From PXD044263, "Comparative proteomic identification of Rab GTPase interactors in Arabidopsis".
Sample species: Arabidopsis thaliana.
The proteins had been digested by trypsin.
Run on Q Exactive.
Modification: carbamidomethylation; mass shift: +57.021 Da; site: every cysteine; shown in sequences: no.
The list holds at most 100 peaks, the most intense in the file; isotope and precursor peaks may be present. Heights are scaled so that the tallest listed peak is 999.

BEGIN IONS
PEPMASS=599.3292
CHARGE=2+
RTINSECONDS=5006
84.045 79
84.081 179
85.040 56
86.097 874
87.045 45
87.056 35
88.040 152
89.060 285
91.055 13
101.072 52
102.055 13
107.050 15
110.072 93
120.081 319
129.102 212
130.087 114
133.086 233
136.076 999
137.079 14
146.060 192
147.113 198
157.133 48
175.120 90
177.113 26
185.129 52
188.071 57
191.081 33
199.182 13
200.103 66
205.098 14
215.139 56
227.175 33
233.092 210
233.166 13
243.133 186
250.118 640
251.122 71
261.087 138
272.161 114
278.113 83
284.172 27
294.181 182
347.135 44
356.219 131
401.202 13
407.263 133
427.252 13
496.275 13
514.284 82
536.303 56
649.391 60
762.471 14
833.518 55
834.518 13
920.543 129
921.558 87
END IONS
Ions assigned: 147.11 [y1+]; 294.18 [y2+]; 407.26 [y3+]; 536.30 [y4+]; 649.39 [y5+]; 762.47 [y6+]; 833.52 [y7+]; 920.54 [y8+]; 278.11 [b2+]; 129.10 [y1-H2O+]; 130.09 [y1-NH3+]; 261.09 [b2-NH3+]; 347.14 [b3-H2O+]; 87.06 [a1+]; 250.12 [a2+]; 157.13 [internal AL-CO]; 185.13 [internal AL]; 215.14 [internal LE-CO]; 227.18 [internal LL]; 243.13 [internal LE]; 272.16 [internal SAL]; 356.22 [internal LLE]; 427.25 [internal ALLE]; 84.05 [immonium E-H2O]; 84.08 [immonium K-NH3]; 86.10 [immonium L/I]; 102.06 [immonium E]; 120.08 [immonium F]; 136.08 [immonium Y]; 137.08 [immonium Y iso1]; 251.12 [a2+ iso1]; 834.52 [y7+ iso1]
Candidates:
* NYSALLELFK (prob. 99%)
Molecular formula: C57H88N12O16
Matched intensity: 74%
Backbone bonds with an ion: 8 of 9
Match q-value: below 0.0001
Observed mass: 1196.644 Da
Order taken from the database: N1-Y2